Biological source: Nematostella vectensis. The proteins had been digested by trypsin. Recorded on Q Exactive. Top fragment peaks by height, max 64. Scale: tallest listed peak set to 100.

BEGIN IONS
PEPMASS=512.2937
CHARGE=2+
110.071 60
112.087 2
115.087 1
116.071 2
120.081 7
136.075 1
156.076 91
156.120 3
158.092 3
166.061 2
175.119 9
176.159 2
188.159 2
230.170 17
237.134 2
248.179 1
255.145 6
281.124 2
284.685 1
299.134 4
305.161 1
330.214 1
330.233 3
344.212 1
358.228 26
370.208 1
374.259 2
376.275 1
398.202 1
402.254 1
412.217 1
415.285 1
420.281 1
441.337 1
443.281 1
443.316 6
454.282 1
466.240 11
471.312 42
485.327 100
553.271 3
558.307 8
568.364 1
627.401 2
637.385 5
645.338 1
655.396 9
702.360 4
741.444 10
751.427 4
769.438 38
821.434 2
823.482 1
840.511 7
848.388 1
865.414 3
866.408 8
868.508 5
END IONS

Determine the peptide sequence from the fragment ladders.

The precursor at m/z 512.2937 with charge 2+ has a neutral mass of 1022.573 Da.

From a start of water plus a proton (19.018), the y ions read from the C-terminal end:
y1 156.076: +137.058 = H
y2 255.145: +99.069 = V
y? 553.271: +298.126 = an unread stretch
End of the y ladder to MH+: 470.31 = tentatively L/I + Q, after taking off the terminal +229.16, order unknown

From the N-terminus, the b series, with one proton (1.007) as its origin:
b1 358.228: +357.221 = Q with the terminal +229.16
b2 471.312: +113.084 = L/I
b3 568.364: +97.052 = P
b4 655.396: +87.032 = S
b5 769.438: +114.042 = N
b6 868.508: +99.070 = V
From the final b ion to the whole peptide (MH+ minus water): 137.06 = H

Spectrum assigned to (+229.16)-QLPSNVH (calc. 1022.571 Da). The masses do not tell L from I, so that choice is not read from the ladders.

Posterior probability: 0.98
Peak labels: 156.076 = y_1 +H; 255.145 = y_2 +V; 553.271 = y_5 +PSN; 358.228 = b_1 +(+229.16)-Q; 471.312 = b_2 +L; 568.364 = b_3 +P; 655.396 = b_4 +S; 769.438 = b_5 +N; 868.508 = b_6 +V; 237.134 = y_2-18; 454.282 = b_2-17; 637.385 = b_4-18; 751.427 = b_5-18; 330.233 = a_1; 443.316 = a_2; 627.401 = a_4; 741.444 = a_5; 840.511 = a_6; 281.124 = internal PSN-18; 299.134 = internal PSN; 398.202 = internal PSNV; 412.217 = internal LPSN; 110.071 = immonium H; 230.170 = cleaved tag